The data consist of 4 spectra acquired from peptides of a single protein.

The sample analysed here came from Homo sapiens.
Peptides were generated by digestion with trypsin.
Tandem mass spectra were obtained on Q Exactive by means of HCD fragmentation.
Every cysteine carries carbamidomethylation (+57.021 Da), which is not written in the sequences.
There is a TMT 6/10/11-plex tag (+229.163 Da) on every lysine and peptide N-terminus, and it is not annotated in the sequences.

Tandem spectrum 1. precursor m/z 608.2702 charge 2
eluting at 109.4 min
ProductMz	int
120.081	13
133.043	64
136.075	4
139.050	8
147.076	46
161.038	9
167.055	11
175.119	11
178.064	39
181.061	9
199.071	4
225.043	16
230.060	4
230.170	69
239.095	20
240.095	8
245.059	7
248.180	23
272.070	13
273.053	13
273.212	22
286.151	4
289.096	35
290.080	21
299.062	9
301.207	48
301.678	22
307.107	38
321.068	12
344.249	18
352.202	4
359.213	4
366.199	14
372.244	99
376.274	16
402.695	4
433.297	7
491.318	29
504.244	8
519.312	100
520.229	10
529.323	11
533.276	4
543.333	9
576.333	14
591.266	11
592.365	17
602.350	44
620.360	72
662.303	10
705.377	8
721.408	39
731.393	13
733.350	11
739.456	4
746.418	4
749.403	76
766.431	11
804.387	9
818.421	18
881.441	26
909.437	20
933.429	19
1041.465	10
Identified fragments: 147.076 = y1 | 307.107 = y2 | 301.207 = b1 | 372.244 = b2 | 519.312 = b3 | 620.360 = b4 | 749.403 = b5 | 909.437 = b6 | 289.096 = y2-H2O | 290.080 = y2-NH3 | 602.350 = b4-H2O | 731.393 = b5-H2O | 273.212 = a1 | 344.249 = a2 | 491.318 = a3 | 592.365 = a4 | 721.408 = a5 | 881.441 = a6 | 321.068 = int CC | 120.081 = immonium F | 133.043 = immonium C(cam) | 230.170 = intact tag
Top hit: AAFTECCQ [99%]

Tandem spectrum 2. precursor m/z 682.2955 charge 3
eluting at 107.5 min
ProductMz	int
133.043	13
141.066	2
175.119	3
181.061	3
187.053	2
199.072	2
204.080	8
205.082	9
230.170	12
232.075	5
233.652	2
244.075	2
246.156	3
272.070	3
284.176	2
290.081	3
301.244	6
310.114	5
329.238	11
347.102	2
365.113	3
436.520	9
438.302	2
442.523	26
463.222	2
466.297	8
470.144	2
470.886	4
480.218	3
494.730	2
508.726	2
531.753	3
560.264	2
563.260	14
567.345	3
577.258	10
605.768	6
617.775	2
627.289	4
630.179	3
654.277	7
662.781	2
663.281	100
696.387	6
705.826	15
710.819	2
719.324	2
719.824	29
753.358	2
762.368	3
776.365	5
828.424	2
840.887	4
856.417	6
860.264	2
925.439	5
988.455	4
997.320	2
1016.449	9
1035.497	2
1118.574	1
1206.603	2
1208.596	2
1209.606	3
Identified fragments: 205.082 = y2 | 365.113 = y3 | 329.238 = b1 | 466.297 = b2 | 233.652 = b2++ | 567.345 = b3 | 284.176 = b3++ | 696.387 = b4 | 856.417 = b5 | 1016.449 = b6 | 508.726 = b6++ | 577.258 = b7++ | 605.768 = b8++ | 663.281 = b9++ | 719.824 = b10++ | 776.365 = b11++ | 840.887 = b12++ | 347.102 = y3-H2O | 654.277 = b9-H2O++ | 710.819 = b10-H2O++ | 301.244 = a1 | 438.302 = a2 | 828.424 = a5 | 988.455 = a6 | 204.080 = int CA-CO | 232.075 = int CA | 272.070 = int EC-H2O | 290.081 = int EC | 310.114 = int HGD | 470.144 = int CHGD | 133.043 = immonium C(cam) | 230.170 = intact tag
Top hit: VHTECCHGDLLECAD [99%]

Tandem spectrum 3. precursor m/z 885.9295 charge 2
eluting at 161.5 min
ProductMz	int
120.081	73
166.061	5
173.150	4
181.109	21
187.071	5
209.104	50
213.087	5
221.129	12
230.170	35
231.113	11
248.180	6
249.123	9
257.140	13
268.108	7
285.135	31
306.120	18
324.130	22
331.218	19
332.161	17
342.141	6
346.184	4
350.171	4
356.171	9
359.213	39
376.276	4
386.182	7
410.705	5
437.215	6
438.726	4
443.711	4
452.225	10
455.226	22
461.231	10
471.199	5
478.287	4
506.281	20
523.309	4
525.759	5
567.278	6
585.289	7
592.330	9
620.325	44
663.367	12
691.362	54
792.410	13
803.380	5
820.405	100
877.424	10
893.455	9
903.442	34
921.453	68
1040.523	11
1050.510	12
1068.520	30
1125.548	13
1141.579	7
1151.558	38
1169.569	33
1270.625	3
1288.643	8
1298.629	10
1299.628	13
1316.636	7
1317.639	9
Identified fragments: 455.226 = y4 | 359.213 = b1 | 506.281 = b2 | 620.325 = b3 | 691.362 = b4 | 820.405 = b5 | 921.453 = b6 | 1068.520 = b7 | 1169.569 = b8 | 1316.636 = b9 | 437.215 = y4-H2O | 803.380 = b5-NH3 | 903.442 = b6-H2O | 1050.510 = b7-H2O | 1298.629 = b9-H2O | 331.218 = a1 | 478.287 = a2 | 592.330 = a3 | 663.367 = a4 | 792.410 = a5 | 893.455 = a6 | 1040.523 = a7 | 1141.579 = a8 | 1288.643 = a9 | 877.424 = parent-NH3++ | 181.109 = int HA-CO | 187.071 = int AD | 209.104 = int HA | 221.129 = int TF-CO | 231.113 = int TF-H2O | 249.123 = int TF | 257.140 = int FH-CO | 285.135 = int FH | 324.130 = int HAD | 332.161 = int TFT-H2O | 350.171 = int TFT | 356.171 = int FHA | 386.182 = int TFH | 471.199 = int FHAD | 120.081 = immonium F | 230.170 = intact tag | 1299.628 = b9-H2O iso1 | 1317.639 = b9 iso1
Top hit: EFNAETFTFHADI [99%]

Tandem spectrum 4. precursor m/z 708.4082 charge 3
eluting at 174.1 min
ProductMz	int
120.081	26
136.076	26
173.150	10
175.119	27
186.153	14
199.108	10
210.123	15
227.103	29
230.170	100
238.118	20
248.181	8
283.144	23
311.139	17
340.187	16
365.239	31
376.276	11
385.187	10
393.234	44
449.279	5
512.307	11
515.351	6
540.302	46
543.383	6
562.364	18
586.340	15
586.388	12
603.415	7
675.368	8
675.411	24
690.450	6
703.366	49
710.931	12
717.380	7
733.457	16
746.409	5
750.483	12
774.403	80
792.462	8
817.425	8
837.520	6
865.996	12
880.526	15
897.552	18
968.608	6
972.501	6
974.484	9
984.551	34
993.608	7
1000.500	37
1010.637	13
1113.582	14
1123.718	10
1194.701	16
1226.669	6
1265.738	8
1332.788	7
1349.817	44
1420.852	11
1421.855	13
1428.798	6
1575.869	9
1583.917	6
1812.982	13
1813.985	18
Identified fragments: 175.119 = y1 | 603.415 = y3 | 750.483 = y4 | 897.552 = y5 | 449.279 = y5++ | 1010.637 = y6 | 1123.718 = y7 | 562.364 = y7++ | 1349.817 = y9 | 675.411 = y9++ | 1420.852 = y10 | 710.931 = y10++ | 1583.917 = y11 | 792.462 = y11++ | 865.996 = y12++ | 393.234 = b1 | 540.302 = b2 | 703.366 = b3 | 774.403 = b4 | 1000.500 = b6 | 1113.582 = b7 | 1226.669 = b8 | 515.351 = y2-NH3 | 586.388 = y3-NH3 | 733.457 = y4-NH3 | 880.526 = y5-NH3 | 993.608 = y6-NH3 | 1332.788 = y9-NH3 | 365.239 = a1 | 512.307 = a2 | 675.368 = a3 | 746.409 = a4 | 972.501 = a6 | 199.108 = int PE-CO | 227.103 = int PE | 283.144 = int FY-CO | 311.139 = int FY | 340.187 = int PEL | 120.081 = immonium F | 136.076 = immonium Y | 230.170 = intact tag | 1421.855 = y10 iso1
Top hit: YFYAPELLFFAKR [99%]

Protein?
Albumin (ALB, P02768).

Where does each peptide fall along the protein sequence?
YFYAPELLFFAKR (172-184), AAFTECCQ (187-194), VHTECCHGDLLECAD (265-279), EFNAETFTFHADI (525-537).

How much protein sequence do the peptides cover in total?
They cover 49 of 609 residues (8%).